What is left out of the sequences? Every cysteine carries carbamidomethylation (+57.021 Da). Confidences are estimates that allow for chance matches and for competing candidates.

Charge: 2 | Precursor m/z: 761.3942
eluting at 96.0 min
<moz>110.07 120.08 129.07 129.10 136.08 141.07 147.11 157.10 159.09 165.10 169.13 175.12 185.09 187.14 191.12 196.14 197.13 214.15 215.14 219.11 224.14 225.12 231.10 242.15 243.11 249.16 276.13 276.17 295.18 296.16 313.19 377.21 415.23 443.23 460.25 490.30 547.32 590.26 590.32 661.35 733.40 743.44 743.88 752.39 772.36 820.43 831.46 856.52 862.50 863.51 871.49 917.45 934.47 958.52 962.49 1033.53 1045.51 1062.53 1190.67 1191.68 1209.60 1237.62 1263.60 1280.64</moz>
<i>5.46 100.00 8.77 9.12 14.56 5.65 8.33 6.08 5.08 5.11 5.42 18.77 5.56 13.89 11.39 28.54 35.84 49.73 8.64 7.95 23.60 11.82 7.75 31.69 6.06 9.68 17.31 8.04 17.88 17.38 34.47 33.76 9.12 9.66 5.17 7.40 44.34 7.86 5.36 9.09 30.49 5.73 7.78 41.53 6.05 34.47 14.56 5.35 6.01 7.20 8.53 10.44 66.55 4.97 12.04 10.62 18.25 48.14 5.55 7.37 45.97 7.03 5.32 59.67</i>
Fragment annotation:
mz,ion
175.12,y1 +R
276.17,y2 +T
377.21,y3 +T
490.30,y4 +I
547.32,y5 +G
733.40,y6 +W
820.43,y7 +S
934.47,y8 +N
1062.53,y9 +Q
1209.60,y10 +F
1280.64,y11 +A
242.15,b2 +QL
313.19,b3 +A
460.25,b4 +F
917.45,y8-17
1045.51,y9-17
1263.60,y11-17
224.14,b2-18
225.12,b2-17
295.18,b3-18
296.16,b3-17
443.23,b4-17
772.36,b7-17
214.15,a2
752.39,parent-18^2+
187.14,IT-28 internal
191.12,AF-28 internal
197.13,IT-18 internal
215.14,IT internal
219.11,AF internal
243.11,QN internal
276.13,FQ internal
120.08,imm. F
159.09,imm. W
Best hit: QLAFQNSWGITTR (prob. 99%)
PTMs: none
Formula: C68H104N20O20
Calculated mass: 1520.7736 Da
Matched intensity: 78%
Backbone bonds with an ion: 11 of 12
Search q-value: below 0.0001
Source protein: Bifunctional glutamate/proline--tRNA ligase (eprs1, A0A8C4NRT5)
Protein's organism: Dicentrarchus labrax
Precursor neutral mass: 1520.774 Da

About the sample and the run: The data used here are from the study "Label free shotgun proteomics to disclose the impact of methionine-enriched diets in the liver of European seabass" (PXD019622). Taxon: Dicentrarchus labrax. Sample details: material: liver; time: 85 days of feeding. The enzyme used for digestion was trypsin. The peptides were measured on Q Exactive.